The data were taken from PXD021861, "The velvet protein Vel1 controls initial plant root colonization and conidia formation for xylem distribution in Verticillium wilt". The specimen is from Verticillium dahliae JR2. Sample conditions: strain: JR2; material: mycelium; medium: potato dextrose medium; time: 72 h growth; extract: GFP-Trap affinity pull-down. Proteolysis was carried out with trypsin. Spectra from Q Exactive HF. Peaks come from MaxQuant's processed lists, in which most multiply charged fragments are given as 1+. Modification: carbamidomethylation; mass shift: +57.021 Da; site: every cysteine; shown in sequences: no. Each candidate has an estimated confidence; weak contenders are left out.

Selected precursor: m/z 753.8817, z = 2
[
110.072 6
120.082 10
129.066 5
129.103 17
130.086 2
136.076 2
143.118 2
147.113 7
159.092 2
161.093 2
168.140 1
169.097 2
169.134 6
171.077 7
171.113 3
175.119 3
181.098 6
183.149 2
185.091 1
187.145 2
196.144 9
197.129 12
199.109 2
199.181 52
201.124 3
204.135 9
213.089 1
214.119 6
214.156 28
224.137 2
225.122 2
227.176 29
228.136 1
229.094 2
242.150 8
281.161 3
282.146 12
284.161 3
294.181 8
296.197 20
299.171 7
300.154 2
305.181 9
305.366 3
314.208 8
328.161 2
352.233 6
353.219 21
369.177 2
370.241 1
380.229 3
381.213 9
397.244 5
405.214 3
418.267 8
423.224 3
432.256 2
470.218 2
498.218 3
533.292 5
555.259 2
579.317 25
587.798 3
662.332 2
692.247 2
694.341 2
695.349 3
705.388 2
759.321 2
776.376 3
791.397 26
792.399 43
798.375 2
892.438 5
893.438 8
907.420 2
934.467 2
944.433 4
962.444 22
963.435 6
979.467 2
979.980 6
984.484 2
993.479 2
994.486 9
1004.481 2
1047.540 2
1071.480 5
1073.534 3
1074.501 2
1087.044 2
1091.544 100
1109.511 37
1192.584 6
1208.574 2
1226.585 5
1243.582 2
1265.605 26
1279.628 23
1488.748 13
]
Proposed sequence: QIGVFGENEDLTGK, probability 90%
Modified residues: none | Precursor mass error: +8.4 ppm | Matched intensity: 30% | Backbone bonds with an ion: 11 of 13 | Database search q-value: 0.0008 | Neutral mass: 1505.749 Da | Order not shown by the fragments: Q1-I2, G6-E7
Annotation: 120.082 -> immonium F, 129.103 -> y1-H2O, 130.086 -> y1-NH3, 147.113 -> y1, 204.135 -> y2, 214.156 -> a2, 224.137 -> b2-H2O, 225.122 -> b2-NH3, 242.150 -> b2, 281.161 -> b3-H2O, 282.146 -> b3-NH3, 299.171 -> b3, 305.181 -> y3, 380.229 -> b4-H2O, 381.213 -> b4-NH3, 418.267 -> y4, 533.292 -> y5, 555.259 -> y10++, 662.332 -> y6, 776.376 -> y7, 944.433 -> y9-H2O, 962.444 -> y9, 1071.480 -> b10-H2O, 1109.511 -> y10, 1208.574 -> y11, 1265.605 -> y12